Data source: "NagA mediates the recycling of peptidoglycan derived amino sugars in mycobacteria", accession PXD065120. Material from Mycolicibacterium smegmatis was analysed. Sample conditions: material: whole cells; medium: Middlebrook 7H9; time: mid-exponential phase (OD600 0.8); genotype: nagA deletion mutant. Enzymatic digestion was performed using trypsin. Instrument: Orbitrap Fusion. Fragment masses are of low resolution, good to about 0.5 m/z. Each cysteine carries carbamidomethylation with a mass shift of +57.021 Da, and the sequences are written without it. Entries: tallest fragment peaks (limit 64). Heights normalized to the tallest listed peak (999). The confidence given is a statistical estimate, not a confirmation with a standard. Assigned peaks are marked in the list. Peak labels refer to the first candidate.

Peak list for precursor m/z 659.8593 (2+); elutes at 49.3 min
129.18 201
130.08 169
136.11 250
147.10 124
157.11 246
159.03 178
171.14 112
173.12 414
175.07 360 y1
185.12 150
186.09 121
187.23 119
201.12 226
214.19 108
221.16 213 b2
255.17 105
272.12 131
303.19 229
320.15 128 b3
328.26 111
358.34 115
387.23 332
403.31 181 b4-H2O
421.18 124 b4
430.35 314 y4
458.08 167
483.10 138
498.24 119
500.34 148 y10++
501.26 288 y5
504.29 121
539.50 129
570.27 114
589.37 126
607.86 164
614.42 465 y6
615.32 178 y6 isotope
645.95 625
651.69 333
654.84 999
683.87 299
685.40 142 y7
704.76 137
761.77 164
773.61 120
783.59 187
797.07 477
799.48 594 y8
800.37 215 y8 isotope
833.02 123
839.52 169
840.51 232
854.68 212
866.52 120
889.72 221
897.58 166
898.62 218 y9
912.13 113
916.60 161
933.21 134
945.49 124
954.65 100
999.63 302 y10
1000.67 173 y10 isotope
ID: YGVTVNAIAPSAR [99%]
Mods: none
Calculated mass: 1317.7041 Da
Explained intensity: 29%
Backbone bonds with an ion: 9 of 12
Observed mass: 1317.704 Da
Order taken from the database: Y1-G2, P10-A12